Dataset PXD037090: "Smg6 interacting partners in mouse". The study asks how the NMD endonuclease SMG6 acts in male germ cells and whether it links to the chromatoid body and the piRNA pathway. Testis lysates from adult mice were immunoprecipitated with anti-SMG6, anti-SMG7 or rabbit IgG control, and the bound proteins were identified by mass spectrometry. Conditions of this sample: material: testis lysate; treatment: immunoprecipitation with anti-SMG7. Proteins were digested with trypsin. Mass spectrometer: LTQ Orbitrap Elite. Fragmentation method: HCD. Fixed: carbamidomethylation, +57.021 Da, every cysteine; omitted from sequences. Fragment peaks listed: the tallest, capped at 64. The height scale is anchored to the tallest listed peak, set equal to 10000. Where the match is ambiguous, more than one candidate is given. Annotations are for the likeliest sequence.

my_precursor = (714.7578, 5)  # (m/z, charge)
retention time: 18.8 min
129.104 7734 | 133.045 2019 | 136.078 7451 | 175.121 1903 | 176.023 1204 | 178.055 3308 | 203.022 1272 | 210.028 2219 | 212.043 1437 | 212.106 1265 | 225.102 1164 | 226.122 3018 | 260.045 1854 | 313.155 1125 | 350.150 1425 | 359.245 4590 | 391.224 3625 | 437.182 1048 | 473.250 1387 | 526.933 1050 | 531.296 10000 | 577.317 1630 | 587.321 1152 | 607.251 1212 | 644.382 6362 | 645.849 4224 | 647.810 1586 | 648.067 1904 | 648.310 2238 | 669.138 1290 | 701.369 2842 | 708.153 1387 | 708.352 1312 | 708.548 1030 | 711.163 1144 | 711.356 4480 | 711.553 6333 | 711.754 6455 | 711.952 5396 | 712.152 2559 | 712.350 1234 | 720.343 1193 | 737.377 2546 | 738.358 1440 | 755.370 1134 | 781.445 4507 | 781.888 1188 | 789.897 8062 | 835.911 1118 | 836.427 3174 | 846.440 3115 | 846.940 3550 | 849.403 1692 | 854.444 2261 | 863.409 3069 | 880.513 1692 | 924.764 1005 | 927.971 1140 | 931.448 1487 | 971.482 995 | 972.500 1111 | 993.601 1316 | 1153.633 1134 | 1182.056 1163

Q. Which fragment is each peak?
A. 531.296 y5, 789.897 y13²⁺, 136.078 Imm-Y, 711.754 prec-NH3⁵⁺ iso2, 644.382 y6, 711.553 prec-NH3⁵⁺ iso1, 711.952 prec-NH3⁵⁺ iso3, 359.245 y3, 781.445 y7, 711.356 prec-NH3⁵⁺, 645.849 y11²⁺, 391.224 y7²⁺, 846.940 y14²⁺ iso1, 846.440 y14²⁺, 863.409 y22³⁺, 226.122 PQ internal, 701.369 y12-NH3²⁺, 854.444 b8, 133.045 Imm-C(cam), 175.121 y1, 849.403 b16-H2O²⁺, 880.513 y8, 577.317 y10²⁺, 738.358 b7-NH3, 350.150 b3-NH3, 993.601 y9, 212.106 b2-H2O, 225.102 HS internal, 1182.056 y20²⁺, 927.971 y15²⁺, 755.370 b7, 1153.633 y10, 313.155 PQS internal, 526.933 y13³⁺, 437.182 b4-NH3, 971.482 y16²⁺

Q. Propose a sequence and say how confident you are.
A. QTHSSTIVKPQSSSCSYICQHCLVHLGDIAR - probable, 90%

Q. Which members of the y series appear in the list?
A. y1, y3, y5, y6, y7, y8, y9, y10, y11, y13, y14, y15, y16, y20 and y22.

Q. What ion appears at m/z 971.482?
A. The peak at m/z 971.482 is assigned to y16²⁺, which represents the last 16 residues (SYICQHCLVHLGDIAR), charge 2+.

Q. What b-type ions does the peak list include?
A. b7 and b8.

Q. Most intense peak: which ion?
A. mz=531.296; ion=y5; description=the last 5 residues (GDIAR), charge 1+